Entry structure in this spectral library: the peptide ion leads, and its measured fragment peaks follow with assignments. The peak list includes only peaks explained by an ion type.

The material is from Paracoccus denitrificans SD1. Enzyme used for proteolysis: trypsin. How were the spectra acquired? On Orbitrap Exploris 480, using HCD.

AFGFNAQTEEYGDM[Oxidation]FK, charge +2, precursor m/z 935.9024
129.102 26 y1-H2O
136.076 24 imm Y
147.113 29 y1
177.102 27 int. FG-CO
191.118 79 a2
200.103 40 int. AQ
205.097 32 int. FG
219.113 54 b2
276.134 100 b3
319.140 30 int. GFN
390.177 31 int. GFNA
441.215 27 y3
520.216 47 b5-NH3
549.269 24 y5-CH4SO
591.258 24 b6-NH3
613.263 49 y5
776.327 62 y6
905.371 43 y7
1034.416 41 y8
1071.460 55 y9-CH4SO
1135.457 97 y9
1199.523 32 y10-CH4SO
1246.501 35 y10-NH3
1263.526 49 y10
1270.552 40 y11-CH4SO
1334.569 42 y11
1384.605 36 y12-CH4SO
1448.605 42 y12
Estimated probability: 99%

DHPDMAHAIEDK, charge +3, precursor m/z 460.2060
102.055 13 imm E
110.072 38 imm H
129.102 16 y1-H2O
130.086 12 y1-NH3
147.113 18 y1
213.086 13 int. PD
225.098 22 a2
235.083 6 b2-H2O
252.633 24 y4^2
253.093 59 b2
262.140 15 y2
402.657 8 b7^2
504.260 100 y4
563.763 17 y10^2
575.306 12 y5
623.259 7 int. PDMAHA
667.249 7 b6
712.364 8 y6
Estimated probability: 99%

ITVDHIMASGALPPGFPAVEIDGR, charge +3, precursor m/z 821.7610
175.119 4 y1
197.129 3 b2-H2O
232.140 17 y2
252.134 4 int. PPG
302.148 3 int. PGF
399.202 8 int. PPGF
428.730 5 y8^2
513.258 2 b10^2
566.292 6 b5
579.300 11 y11^2
589.293 2 y5
627.827 100 y12^2
679.378 12 b6
759.402 2 y7
810.419 6 b7
856.452 28 y8
881.454 7 b8
950.468 3 b9-H2O
968.484 4 b9
1003.521 3 y9
1007.501 4 b10-H2O
1025.511 8 b10
1060.537 7 y10
1068.549 5 a11
1096.545 38 b11
1157.595 27 y11
1181.631 4 a12
1209.629 26 b12
1254.649 27 y12
Estimated probability: 99%

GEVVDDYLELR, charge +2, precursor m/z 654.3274
102.055 4 imm E
136.076 6 imm Y
158.092 3 y1-NH3
159.076 28 a2
171.149 25 int. VV-CO
175.119 14 y1
187.071 85 b2
187.106 3 int. VD-CO
199.144 10 int. VV
215.102 3 int. VD
258.144 12 a3
286.139 59 b3
288.203 19 y2
314.171 3 int. VVD
417.245 9 y3
530.329 12 y4
693.392 28 y5
808.419 34 y6
923.446 100 y7
1022.513 74 y8
1121.583 16 y9
Estimated probability: 99%

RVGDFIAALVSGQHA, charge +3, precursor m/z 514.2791
110.072 30 imm H
120.081 100 b2-NH3^2
227.114 54 y2
344.693 12 b6^2
380.211 26 b7^2
410.180 10 int. SGQH
412.194 23 y4
415.730 10 b8^2
428.226 29 b4
499.225 71 y5
575.294 65 b5
598.294 52 y6
660.381 13 a6
688.377 45 b6
711.373 15 y7
731.424 10 a7
759.416 52 b7
782.416 12 y8
802.457 18 a8
830.452 73 b8
853.455 10 y9
943.533 24 b9
Estimated probability: 99%

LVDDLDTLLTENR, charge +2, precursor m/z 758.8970
175.119 11 y1
185.165 100 a2
213.160 43 b2
229.118 4 int. DL
231.061 4 int. DD
289.162 16 y2
328.186 13 b3
330.130 10 int. VDD
344.145 13 int. DDL
418.205 10 y3
443.212 23 b4
459.172 6 int. DDLD
519.252 33 y4
632.336 39 y5
745.420 23 y6
846.468 37 y7
943.486 5 y8-H2O
961.494 62 y8
1074.578 22 y9
1189.604 21 y10
1286.623 6 y11-H2O
1304.633 86 y11
1403.698 6 y12
Estimated probability: 99%